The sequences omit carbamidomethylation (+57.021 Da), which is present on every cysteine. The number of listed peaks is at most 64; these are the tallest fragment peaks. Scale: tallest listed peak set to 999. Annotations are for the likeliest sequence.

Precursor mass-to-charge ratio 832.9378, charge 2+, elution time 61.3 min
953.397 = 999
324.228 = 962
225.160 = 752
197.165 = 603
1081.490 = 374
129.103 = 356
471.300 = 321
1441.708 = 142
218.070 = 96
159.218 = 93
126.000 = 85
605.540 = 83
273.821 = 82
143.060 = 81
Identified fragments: {"197.165": "a2", "225.160": "b2", "324.228": "b3", "471.300": "b4", "953.397": "y7", "1081.490": "y8"}
First choice: [+26.0157]-VVVFIKPTCPYCR
Probability correct: 0.40

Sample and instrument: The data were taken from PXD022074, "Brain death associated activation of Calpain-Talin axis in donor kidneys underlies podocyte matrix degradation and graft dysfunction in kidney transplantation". Organism of origin: Homo sapiens. Digestion of the proteins employed trypsin. Instrument = Q Exactive HF.